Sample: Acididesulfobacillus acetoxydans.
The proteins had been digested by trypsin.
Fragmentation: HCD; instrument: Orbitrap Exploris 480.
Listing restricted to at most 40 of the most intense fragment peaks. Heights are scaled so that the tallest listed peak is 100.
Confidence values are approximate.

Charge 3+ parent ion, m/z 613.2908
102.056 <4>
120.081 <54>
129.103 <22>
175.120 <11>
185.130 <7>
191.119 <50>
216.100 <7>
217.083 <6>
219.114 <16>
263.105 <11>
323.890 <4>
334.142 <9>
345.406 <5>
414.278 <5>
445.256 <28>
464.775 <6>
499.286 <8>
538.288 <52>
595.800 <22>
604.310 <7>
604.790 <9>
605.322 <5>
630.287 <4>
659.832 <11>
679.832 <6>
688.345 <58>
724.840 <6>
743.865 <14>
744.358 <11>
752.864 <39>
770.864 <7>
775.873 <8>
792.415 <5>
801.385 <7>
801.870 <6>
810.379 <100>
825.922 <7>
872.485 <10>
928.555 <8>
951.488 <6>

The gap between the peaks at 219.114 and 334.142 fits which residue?
Gap of 115.028 observed, consistent with residue mass 115.027 for aspartate (D).

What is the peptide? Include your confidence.
AFDEGQDGEPYLGQRR (0.99)

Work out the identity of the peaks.
175.12 y1, 445.26 y7(2+), 538.29 y9(2+), 595.80 y10(2+), 659.83 y11(2+), 688.35 y12(2+), 752.86 y13(2+), 810.38 y14(2+), 219.11 b2, 334.14 b3, 872.49 y7-NH3, 679.83 y12-NH3(2+), 743.87 y13-H2O(2+), 744.36 y13-NH3(2+), 801.87 y14-NH3(2+), 191.12 a2, 263.11 internal FD, 102.06 E immonium, 120.08 F immonium

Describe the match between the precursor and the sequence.
Using the theoretical m/z of 613.2870, one obtains an error of +6.2 ppm.

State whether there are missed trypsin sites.
1 skipped, after R15.